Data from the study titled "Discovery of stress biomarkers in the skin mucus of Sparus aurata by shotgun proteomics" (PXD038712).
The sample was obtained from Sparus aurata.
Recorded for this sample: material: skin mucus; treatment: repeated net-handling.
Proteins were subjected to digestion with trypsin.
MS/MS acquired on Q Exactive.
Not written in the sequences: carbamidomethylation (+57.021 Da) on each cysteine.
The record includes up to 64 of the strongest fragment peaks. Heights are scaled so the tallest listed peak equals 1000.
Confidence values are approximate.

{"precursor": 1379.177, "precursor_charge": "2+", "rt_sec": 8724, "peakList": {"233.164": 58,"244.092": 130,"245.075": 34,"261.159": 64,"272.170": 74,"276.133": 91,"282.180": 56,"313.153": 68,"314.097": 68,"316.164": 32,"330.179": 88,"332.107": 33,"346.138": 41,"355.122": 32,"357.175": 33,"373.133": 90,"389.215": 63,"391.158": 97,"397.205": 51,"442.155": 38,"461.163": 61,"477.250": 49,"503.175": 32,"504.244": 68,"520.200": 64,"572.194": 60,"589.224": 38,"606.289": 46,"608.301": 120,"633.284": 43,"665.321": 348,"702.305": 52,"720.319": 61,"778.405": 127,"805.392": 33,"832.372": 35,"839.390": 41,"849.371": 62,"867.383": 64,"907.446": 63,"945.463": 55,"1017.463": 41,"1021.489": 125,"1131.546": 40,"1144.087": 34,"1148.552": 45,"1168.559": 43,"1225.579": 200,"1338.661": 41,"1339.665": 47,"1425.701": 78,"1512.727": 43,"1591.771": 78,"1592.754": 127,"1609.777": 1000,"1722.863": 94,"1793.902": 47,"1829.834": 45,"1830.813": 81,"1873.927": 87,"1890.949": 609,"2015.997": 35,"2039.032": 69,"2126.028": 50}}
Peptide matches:
1. LFQDESFPALPSSLGFNELGPNSYK 99%
Modifications: none; Formula: C127H185N29O40; Monoisotopic mass: 2756.3334 Da; Share of listed intensity explained: 82%; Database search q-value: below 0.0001
Peak identities:
233.164 a2
244.092 internal QD
245.075 internal DE
261.159 b2
276.133 internal FQ
282.180 internal PAL
314.097 internal DES-H2O
316.164 internal FPA
332.107 internal DES
355.122 internal QDE-H2O
357.175 internal NEL
373.133 internal QDE
389.215 b3
391.158 internal FQD
397.205 y3
504.244 b4
520.200 internal FQDE
608.301 y5
633.284 b5
665.321 y6
702.305 b6-H2O
720.319 b6
778.405 y7
805.392 y15++
839.390 a7
849.371 b7-H2O
867.383 b7
907.446 y8
1017.463 b9-H2O
1021.489 y9
1148.552 b10
1168.559 y10
1225.579 y11
1338.661 y12
1339.665 y12 isotope
1425.701 y13
1512.727 y14
1591.771 y15-H2O
1592.754 y15-NH3
1609.777 y15
1722.863 y16
1793.902 y17
1873.927 y18-NH3
1890.949 y18